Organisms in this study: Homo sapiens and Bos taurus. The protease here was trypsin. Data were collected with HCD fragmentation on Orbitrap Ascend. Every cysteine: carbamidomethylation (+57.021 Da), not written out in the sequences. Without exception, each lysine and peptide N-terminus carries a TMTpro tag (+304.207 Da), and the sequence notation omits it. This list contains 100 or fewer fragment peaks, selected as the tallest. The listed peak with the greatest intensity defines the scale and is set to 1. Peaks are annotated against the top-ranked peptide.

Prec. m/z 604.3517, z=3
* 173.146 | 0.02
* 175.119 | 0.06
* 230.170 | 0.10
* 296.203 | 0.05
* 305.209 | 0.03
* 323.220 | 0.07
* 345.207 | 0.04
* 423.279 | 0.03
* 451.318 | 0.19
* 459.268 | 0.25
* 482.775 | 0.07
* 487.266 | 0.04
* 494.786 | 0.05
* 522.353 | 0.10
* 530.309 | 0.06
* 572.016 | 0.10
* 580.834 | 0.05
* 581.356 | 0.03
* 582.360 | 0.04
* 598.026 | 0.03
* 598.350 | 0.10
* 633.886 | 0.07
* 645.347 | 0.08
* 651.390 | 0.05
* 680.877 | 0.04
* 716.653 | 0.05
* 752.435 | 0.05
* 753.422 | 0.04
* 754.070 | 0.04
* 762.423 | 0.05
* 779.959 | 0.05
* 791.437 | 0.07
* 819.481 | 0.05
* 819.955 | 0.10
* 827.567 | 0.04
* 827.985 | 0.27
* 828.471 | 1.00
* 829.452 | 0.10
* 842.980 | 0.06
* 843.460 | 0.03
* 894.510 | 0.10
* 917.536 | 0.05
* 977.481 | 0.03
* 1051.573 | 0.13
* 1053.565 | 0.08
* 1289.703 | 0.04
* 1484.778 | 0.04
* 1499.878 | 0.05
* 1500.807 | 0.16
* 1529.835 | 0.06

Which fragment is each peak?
{"y1": 451.318, "y2": 522.353, "y3": 651.390, "y4": 752.435, "y6": 894.510, "b5": 917.536, "b5++": 459.268, "b6++": 494.786, "b7++": 530.309, "b8++": 580.834, "b9": 1289.703, "b9++": 645.347, "b10++": 680.877, "prec-H2O+++": 598.350}

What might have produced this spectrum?
IRDIDAATEAK 99%

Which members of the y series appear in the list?
y1, y2, y3, y4 and y6.